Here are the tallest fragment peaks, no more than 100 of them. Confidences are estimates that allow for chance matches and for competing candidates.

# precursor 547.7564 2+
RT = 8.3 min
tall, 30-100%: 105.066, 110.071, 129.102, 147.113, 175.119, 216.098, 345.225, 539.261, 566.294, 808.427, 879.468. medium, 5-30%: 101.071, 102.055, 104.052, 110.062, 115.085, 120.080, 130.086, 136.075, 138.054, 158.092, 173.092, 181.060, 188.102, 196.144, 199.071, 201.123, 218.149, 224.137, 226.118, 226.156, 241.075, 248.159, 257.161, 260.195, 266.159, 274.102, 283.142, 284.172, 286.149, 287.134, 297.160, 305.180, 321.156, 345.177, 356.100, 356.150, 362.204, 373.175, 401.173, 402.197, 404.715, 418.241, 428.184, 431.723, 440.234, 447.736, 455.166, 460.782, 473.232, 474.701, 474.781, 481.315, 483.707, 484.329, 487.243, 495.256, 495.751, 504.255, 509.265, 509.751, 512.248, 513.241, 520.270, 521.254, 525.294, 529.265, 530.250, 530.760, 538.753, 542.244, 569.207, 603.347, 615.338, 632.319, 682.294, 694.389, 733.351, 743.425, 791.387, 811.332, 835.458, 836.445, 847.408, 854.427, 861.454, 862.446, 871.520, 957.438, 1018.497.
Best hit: HCDVNIEHK
Probability: 99%
Modifications: none; Formula: C45H71N15O15S; Monoisotopic mass: 1093.4975 Da; Protein match: Iron-sulfur cluster carrier protein (Amuc_2037, B2UP76); Residues: 78-86; Organism: Akkermansia muciniphila
Assignments:
* 147.113 = y1 +K
* 284.172 = y2 +H
* 854.427 = y7
* 957.438 = y8 +C
* 241.075 = b2 +HC
* 356.100 = b3 +D
* 455.166 = b4 +V
* 569.207 = b5 +N
* 682.294 = b6 +I
* 811.332 = b7 +E
* 474.701 = b8^2 +H
* 129.102 = y1-H2O
* 130.086 = y1-NH3
* 266.159 = y2-H2O
* 509.265 = y4-NH3
* 538.753 = precursor-H2O^2
* 102.055 = imm E
* 110.071 = imm H

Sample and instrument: Sample source (organism): Akkermansia muciniphila ATCC BAA-835. The sample: strain: MucT (ATCC BAA-835); material: cells; medium: basal medium; treatment: vehicle control; time: 21 h. Proteins were digested with trypsin. Data were collected with HCD fragmentation on Orbitrap Exploris 480.